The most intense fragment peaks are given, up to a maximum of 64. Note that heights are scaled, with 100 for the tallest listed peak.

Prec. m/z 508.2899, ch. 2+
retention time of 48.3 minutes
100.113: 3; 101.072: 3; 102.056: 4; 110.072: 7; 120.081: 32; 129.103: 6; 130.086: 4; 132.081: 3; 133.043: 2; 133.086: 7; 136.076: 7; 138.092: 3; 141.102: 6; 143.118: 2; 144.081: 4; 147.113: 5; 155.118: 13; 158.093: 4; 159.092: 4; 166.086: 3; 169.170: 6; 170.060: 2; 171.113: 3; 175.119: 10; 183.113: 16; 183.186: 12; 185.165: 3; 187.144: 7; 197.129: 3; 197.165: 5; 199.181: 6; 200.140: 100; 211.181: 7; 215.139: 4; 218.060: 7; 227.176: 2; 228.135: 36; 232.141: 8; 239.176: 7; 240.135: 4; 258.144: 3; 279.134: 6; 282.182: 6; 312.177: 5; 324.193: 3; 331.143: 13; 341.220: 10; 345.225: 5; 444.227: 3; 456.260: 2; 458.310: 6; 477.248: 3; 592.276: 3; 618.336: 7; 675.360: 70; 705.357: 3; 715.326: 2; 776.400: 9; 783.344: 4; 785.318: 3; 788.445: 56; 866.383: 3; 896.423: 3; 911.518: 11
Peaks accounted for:
y1 +R: 175.119
y2 +G: 232.141
y3 +I: 345.225
y4 +I: 458.310
y5 +C(cam): 618.336
y6 +G: 675.360
y7 +I: 788.445
b2 +NL: 228.135
b3 +I: 341.220
y1-NH3: 158.093
b3-NH3: 324.193
a2: 200.140
int. IG-CO: 143.118
int. IG: 171.113
int. LI-CO: 199.181
int. GC(cam): 218.060
int. LI: 227.176
int. IGC(cam): 331.143
int. LIGC(cam): 444.227
C(cam) immonium: 133.043
Best candidate: NLIGC(cam)IIGR
Reliability: high
Alternative assignments: -
Mass error: +0.8 ppm
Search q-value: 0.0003
Protein: Poly(rC)-binding protein 1 (PCBP1, Q15365)
Taxon: Homo sapiens
Observed mass: 1014.565 Da
Order not fixed by the main ion series: N1-L2

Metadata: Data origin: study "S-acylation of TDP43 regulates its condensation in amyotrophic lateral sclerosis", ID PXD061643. The sample analysed here came from Homo sapiens. Sample conditions: strain: SH-SY5Y; material: cells; genotype: TurboID-TDP43 wild type; extract: streptavidin pull-down. The proteins had been digested by trypsin. Tandem mass spectra were obtained on Q Exactive by means of HCD fragmentation.